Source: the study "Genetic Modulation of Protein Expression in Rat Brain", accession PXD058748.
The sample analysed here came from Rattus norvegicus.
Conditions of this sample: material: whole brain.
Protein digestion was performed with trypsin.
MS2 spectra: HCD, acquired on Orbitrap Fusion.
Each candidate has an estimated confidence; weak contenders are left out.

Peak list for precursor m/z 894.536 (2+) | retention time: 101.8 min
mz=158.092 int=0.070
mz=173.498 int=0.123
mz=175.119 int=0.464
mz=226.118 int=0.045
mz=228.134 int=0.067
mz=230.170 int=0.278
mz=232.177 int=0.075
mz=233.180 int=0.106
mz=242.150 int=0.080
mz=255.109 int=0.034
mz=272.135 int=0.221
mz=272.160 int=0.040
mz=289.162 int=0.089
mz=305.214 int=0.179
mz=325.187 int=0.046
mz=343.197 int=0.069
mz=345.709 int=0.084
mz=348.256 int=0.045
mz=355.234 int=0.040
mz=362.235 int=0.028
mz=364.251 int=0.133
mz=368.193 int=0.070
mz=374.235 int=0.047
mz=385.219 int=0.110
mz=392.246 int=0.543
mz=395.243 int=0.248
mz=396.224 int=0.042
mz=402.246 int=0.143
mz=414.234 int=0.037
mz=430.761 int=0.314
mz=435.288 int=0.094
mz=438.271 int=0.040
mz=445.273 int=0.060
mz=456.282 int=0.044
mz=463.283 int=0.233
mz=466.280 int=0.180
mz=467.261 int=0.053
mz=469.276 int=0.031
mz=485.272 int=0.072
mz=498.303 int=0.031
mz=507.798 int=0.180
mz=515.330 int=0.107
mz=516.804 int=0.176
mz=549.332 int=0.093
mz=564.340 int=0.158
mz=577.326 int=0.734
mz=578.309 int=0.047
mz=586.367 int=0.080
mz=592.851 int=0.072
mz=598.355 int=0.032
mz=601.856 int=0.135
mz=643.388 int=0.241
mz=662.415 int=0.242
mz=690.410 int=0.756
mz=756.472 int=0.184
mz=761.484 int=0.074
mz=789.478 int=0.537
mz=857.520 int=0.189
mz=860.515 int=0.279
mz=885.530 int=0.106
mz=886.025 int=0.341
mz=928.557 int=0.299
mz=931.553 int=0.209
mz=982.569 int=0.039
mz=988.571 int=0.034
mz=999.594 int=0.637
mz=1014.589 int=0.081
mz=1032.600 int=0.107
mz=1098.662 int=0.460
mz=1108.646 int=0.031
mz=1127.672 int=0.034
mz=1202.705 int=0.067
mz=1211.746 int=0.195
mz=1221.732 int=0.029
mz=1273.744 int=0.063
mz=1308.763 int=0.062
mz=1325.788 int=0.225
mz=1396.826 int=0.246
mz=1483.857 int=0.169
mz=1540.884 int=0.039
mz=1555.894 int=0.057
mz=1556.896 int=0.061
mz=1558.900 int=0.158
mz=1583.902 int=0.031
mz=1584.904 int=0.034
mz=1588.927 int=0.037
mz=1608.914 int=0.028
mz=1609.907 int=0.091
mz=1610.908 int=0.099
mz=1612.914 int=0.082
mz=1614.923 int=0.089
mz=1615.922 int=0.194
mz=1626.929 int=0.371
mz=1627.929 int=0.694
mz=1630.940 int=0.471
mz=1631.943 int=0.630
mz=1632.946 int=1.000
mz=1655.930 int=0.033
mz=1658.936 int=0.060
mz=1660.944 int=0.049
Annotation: 175.119 is y(1); 289.162 is y(2); 402.246 is y(3); 515.330 is y(4); 586.367 is y(5); 643.388 is y(6); 756.472 is y(7); 857.520 is y(8); 928.557 is y(9); 999.594 is y(10); 1098.662 is y(11); 1211.746 is y(12); 1325.788 is y(13); 1396.826 is y(14); 392.246 is b(1); 463.283 is b(2); 577.326 is b(3); 690.410 is b(4); 789.478 is b(5); 860.515 is b(6); 931.553 is b(7); 1032.600 is b(8); 1202.705 is b(10); 1273.744 is b(11); 158.092 is y(1)-NH3; 272.135 is y(2)-NH3; 385.219 is y(3)-NH3; 498.303 is y(4)-NH3; 982.569 is y(10)-NH3; 1308.763 is y(13)-NH3; 445.273 is b(2)-H2O; 1014.589 is b(8)-H2O; 1127.672 is b(9)-H2O; 364.251 is a(1); 435.288 is a(2); 549.332 is a(3); 662.415 is a(4); 761.484 is a(5); 885.530 is precursor-H2O²⁺; 886.025 is precursor-NH3²⁺; 228.134 is internal NL; 242.150 is internal VAA; 272.160 is internal TLG; 343.197 is internal VAAT; 355.234 is internal LVAA; 305.214 is cleaved tag
Possible peptides:
- (+304.21)-SANLVAATLGAILNR (99%)
Calculated mass: 1787.0590 Da | Matched intensity: 56% | Bonds covered: 14 of 14 | Source protein: Hexokinase-1 (Hk1, P05708) | Position in protein: 382-396 | Measured neutral mass: 1787.057 Da